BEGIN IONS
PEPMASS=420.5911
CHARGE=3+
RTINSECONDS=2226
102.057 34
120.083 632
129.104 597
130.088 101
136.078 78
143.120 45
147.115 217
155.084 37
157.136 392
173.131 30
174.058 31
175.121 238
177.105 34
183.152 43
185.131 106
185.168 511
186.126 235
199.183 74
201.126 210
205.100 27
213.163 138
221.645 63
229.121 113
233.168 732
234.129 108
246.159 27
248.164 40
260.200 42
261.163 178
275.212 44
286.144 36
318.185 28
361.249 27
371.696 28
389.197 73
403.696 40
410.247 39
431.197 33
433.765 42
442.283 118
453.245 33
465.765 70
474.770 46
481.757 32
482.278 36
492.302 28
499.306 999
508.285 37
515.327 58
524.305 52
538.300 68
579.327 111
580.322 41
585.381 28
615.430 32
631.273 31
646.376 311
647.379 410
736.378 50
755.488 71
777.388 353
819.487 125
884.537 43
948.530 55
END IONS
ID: VIVEGINM(ox)IKK (near certain, 99%)
Modifications: oxidation on M8
Formula: C56H102N14O16S
Calculated monoisotopic mass: 1258.7319 Da
Error: +15.5 ppm
Explained intensity: 25%
Bond coverage: 5 of 10
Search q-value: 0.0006
Protein's organism: Brochothrix thermosphacta
Measured neutral mass: 1258.751 Da
Stretches of unproven order: V1-I2, G5-I9
Fragment annotation: [(129.104, "y1-H2O"), (185.168, "a2"), (147.115, "y1"), (213.163, "b2"), (819.487, "y7"), (130.088, "y1-NH3"), (755.488, "y7-CH4SO"), (465.765, "y8-H2O++"), (948.530, "y8"), (524.305, "y9++"), (474.770, "y8++"), (275.212, "y2"), (884.537, "y8-CH4SO"), (410.247, "y7++"), (102.057, "E immonium"), (492.302, "y9-CH4SO++"), (585.381, "y5-CH4SO")]

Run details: Conditions of this sample: material: bacterial cells; medium: meat simulation medium; time: exponential growth phase. The proteins were cleaved with trypsin. Instrument: Q Exactive HF-X, HCD.